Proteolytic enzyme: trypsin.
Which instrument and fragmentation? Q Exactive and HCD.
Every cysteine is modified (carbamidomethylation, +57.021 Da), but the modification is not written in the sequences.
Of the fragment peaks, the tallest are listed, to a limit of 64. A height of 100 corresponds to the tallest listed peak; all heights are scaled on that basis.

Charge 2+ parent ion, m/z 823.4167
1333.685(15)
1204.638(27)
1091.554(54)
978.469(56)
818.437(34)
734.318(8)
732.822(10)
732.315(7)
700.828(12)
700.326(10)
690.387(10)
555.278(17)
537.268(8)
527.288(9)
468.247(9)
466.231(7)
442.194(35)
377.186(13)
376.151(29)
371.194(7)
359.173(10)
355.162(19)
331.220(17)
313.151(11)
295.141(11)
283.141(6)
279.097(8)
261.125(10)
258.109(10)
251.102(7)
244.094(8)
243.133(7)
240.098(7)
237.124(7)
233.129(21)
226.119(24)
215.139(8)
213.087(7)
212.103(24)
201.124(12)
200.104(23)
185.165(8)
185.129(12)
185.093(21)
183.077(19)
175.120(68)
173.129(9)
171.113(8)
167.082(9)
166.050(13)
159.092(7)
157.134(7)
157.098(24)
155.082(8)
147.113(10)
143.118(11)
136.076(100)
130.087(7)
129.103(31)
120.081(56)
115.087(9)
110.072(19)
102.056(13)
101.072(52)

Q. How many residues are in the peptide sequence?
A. Length: 15 residues.

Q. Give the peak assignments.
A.
- y1 +R, 175.120
- y8, 818.437
- y9 +C, 978.469
- y10 +L, 1091.554
- y11 +L, 1204.638
- y12 +E, 1333.685
- b2 +SP, 185.093
- b3 +Q, 313.151
- b4 +E, 442.194
- b5 +L, 555.278
- b2-H2O, 167.082
- b3-H2O, 295.141
- b5-H2O, 537.268
- a2, 157.098
- a5, 527.288
- internal-PQE, 355.162
- internal-QEL, 371.194
- internal-PQEL, 468.247
- Imm-Q, 101.072
- Imm-E, 102.056

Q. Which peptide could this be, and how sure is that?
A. SPQELLCGASLISDR (99%)